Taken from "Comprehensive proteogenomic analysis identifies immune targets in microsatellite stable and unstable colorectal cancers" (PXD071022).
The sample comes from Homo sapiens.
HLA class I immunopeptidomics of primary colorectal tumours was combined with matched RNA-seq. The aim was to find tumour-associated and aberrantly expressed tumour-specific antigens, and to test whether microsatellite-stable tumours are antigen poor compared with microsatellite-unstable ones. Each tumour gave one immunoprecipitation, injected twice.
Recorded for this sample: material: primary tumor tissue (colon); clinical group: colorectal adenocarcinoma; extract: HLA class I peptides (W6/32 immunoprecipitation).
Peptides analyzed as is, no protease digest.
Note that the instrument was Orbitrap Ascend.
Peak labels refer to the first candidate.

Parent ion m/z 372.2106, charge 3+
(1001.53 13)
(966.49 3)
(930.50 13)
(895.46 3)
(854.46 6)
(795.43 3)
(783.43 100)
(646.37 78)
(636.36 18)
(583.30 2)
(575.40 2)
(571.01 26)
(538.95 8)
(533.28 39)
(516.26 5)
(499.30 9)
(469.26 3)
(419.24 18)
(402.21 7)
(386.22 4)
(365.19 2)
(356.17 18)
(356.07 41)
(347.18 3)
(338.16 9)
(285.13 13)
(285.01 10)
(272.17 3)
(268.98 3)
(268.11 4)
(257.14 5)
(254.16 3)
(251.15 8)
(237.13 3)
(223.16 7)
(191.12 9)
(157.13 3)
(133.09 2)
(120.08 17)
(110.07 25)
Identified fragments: y3 at 419.24 | y4 at 533.28 | y5 at 646.37 | y6 at 783.43 | y7 at 930.50 | y8 at 1001.53 | b4 at 469.26 | y3-NH3 at 402.21 | y4-NH3 at 516.26 | a2 at 157.13 | internal HL-CO at 223.16 | internal HL at 251.15 | internal PR at 254.16 | internal FH-CO at 257.14 | internal FH at 285.13 | internal AFH at 356.17 | internal HLN at 365.19 | imm(H) at 110.07 | imm(F) at 120.08
What it could be:
1) IAFHLNPRF - 0.99
PTMs: none
Formula: C54H79N15O11
Precursor mass error: +1.5 ppm
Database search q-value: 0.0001
Residues the ladder does not order: P7-F9